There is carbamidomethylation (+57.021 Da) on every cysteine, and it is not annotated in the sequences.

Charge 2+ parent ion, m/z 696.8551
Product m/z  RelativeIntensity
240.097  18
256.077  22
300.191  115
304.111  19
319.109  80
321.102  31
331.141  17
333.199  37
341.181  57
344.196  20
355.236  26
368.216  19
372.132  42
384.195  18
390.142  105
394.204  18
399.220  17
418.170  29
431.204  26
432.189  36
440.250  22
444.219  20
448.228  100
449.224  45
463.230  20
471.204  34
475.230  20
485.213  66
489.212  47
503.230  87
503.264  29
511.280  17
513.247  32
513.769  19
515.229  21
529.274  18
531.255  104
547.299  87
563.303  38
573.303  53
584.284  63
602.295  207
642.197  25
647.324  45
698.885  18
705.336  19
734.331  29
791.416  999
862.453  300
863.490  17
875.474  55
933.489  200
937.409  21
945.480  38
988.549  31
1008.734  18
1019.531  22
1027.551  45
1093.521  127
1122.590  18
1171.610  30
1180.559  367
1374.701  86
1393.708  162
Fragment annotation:
448.228 y3 +WSR
547.299 y4 +V
791.416 y6 +PF
862.453 y7 +A
933.489 y8 +A
1093.521 y9 +C
1180.559 y10 +S
647.324 y11^2+ +L
300.191 b3 +VLS
531.255 b5 +CA
602.295 b6 +A
945.480 b9 +PFV
431.204 y3-17
513.247 b5-18
584.284 b6-18
503.264 a5
319.109 int(SCA)
344.196 int(PFV)
390.142 int(SCAA)
432.189 int(LSCA)
Top hit: VLSCAAPFVWSR
Match confidence: 99%
Modifications: only the fixed ones
Formula: C64H97N17O16S
Monoisotopic mass: 1391.7020 Da
Protein match: Calcium channel YVC1 (YVC1, Q12324)
Position in protein: 340-351
Organism: Saccharomyces cerevisiae
Neutral mass: 1391.696 Da
Order taken from the database: P7-F8, W10-R12

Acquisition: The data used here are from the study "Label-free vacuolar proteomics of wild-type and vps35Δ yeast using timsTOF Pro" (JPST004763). The sample originates from Saccharomyces cerevisiae. Isolated vacuoles digested with the iST kit; label-free DDA-PASEF on a timsTOF Pro; searched against UniProt yeast with PEAKS Studio X at 1% FDR. Conditions of this sample: strain: BY4741; material: isolated vacuoles; genotype: vps35 deletion; time: stationary phase. Protein digestion was performed with trypsin. The data come from timsTOF Pro.